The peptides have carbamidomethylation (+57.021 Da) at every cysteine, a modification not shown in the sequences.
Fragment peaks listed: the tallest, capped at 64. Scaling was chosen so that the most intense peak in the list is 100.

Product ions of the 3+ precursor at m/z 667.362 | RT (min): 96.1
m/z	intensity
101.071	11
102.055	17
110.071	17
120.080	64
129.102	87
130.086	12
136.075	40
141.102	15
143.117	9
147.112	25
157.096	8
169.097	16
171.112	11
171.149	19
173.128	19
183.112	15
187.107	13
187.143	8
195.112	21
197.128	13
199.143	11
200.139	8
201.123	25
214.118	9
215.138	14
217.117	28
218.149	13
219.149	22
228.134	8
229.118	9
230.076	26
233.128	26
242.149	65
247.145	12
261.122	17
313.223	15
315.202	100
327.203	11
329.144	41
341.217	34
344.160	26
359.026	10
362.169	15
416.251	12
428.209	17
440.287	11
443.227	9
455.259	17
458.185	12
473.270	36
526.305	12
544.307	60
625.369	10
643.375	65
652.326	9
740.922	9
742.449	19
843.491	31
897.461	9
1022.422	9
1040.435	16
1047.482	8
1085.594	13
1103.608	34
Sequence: GAIVVNDVEPYTVVAGTPAK
Assignment confidence: 99%
Intensity explained: 77%; Backbone bonds with an ion: 13 of 19; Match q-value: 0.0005; Source protein: 2,3,4,5-tetrahydropyridine-2,6-dicarboxylate N-acetyltransferase (dapH, O34981); Position in protein: 195-214; Taxon: Bacillus subtilis; Neutral mass: 1999.064 Da; Peptide ends: one end was not made by the enzyme; Order not fixed by the main ion series: G1-I3, N6-E9, P10-Y11
Assigned peaks: [(101.071, "a2"), (102.055, "imm(E)"), (129.102, "y1-H2O"), (130.086, "y1-NH3"), (136.075, "imm(Y)"), (141.102, "internal PA-CO"), (143.117, "internal VA-CO"), (147.112, "y1"), (169.097, "internal PA"), (171.112, "internal VA"), (171.149, "internal VV-CO"), (199.143, "internal VV"), (200.139, "y2-H2O"), (201.123, "y2-NH3"), (214.118, "internal VN"), (218.149, "y2"), (228.134, "y5-H2O++"), (229.118, "internal VE"), (230.076, "internal ND"), (233.128, "internal PY-CO"), (242.149, "b3"), (261.122, "internal PY"), (313.223, "a4"), (315.202, "y3"), (327.203, "internal VVAG"), (329.144, "internal VND"), (341.217, "b4"), (344.160, "internal PYT-H2O"), (362.169, "internal PYT"), (416.251, "y4"), (428.209, "internal VVND"), (440.287, "b5"), (455.259, "y5-H2O"), (458.185, "internal NDVE"), (473.270, "y5"), (544.307, "y6"), (625.369, "y7-H2O"), (643.375, "y7"), (652.326, "b7-NH3"), (742.449, "y8"), (843.491, "y9"), (897.461, "b9"), (1085.594, "y11-H2O"), (1103.608, "y11")]

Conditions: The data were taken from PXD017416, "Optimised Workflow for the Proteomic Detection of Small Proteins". The sample comes from Bacillus subtilis subsp. subtilis str. 168. The peptides result from digestion with trypsin. Fragmentation type: HCD.